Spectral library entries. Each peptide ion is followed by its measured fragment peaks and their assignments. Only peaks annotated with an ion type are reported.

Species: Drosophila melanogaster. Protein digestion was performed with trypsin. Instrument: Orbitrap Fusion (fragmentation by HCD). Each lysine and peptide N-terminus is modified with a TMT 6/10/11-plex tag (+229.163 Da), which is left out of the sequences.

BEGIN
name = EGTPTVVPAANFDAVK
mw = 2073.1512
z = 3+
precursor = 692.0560
Mass,Relative [%],assignment
120.08,39,imm(F)
141.10,12,int PA-CO
169.10,26,int PA
230.17,62,intact tag
235.11,8,int FD-CO
240.13,20,int PAA
263.10,4,int FD
354.18,17,int PAAN
359.21,7,b(1)
376.28,98,y(1)
416.23,5,b(2)
475.34,36,y(2)
489.29,7,a(3)
501.25,7,int PAANF
517.28,49,b(3)
546.38,57,y(3)
581.33,4,y(9)++
616.27,7,int PAANFD
661.41,50,y(4)
687.39,9,a(5)
697.37,47,b(5)-H2O
715.38,68,b(5)
786.46,34,a(6)
796.44,13,b(6)-H2O
808.48,21,y(5)
814.45,100,b(6)
885.53,9,a(7)
913.52,65,b(7)
922.52,18,y(6)
993.56,13,y(7)
1064.60,5,y(8)
1144.62,6,y(9)-NH3
1161.65,23,y(9)
END
Posterior probability: 99%

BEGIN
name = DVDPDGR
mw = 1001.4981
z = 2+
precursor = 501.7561
Mass,Relative [%],assignment
157.11,3,y(1)-H2O
158.09,24,y(1)-NH3
175.12,100,y(1)
215.11,5,y(2)-NH3
230.17,45,intact tag
232.14,52,y(2)
345.20,14,b(1)
416.27,4,a(2)
444.22,35,y(4)
444.26,5,b(2)
559.29,46,b(3)
658.32,3,y(6)
771.37,12,b(5)
END
Posterior probability: 95%

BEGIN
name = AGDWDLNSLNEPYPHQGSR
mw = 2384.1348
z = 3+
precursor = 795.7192
Mass,Relative [%],assignment
136.08,3,imm(Y)
159.09,3,imm(W)
173.13,3,int SL-CO
175.12,5,y(1)
184.07,4,int NS-H2O
201.12,4,int SL
202.08,4,int NS
207.12,5,int PH-CO
226.08,3,int NE-H2O
228.13,6,int LN
230.17,13,intact tag
233.13,10,int PY-CO
235.12,14,int PH
244.09,5,int NE
261.12,3,int PY
266.12,3,int HQ
273.21,3,a(1)
292.65,8,y(5)++
297.16,3,int LNS-H2O
301.21,5,b(1)
315.17,3,int LNS
319.17,8,y(3)
341.17,9,y(6)++
358.23,3,b(2)
363.18,5,int PHQ
430.20,5,y(4)-NH3
447.23,12,y(4)
473.26,36,b(3)
535.76,5,y(9)++
567.26,3,y(5)-NH3
584.29,9,y(5)
659.34,11,b(4)
664.32,9,y(6)-NH3
681.34,41,y(6)
774.36,100,b(5)
844.41,7,y(7)
859.45,4,a(6)
887.45,25,b(6)
924.43,4,y(8)-NH3
941.46,51,y(8)
973.50,2,a(7)
1001.49,14,b(7)
1052.49,4,y(9)-H2O
1060.53,4,a(8)
1070.51,16,y(9)
1088.52,9,b(8)
1167.52,3,y(10)-NH3
1184.54,12,y(10)
1297.63,2,y(11)
1298.63,3,b(10)-NH3
END
Posterior probability: 99%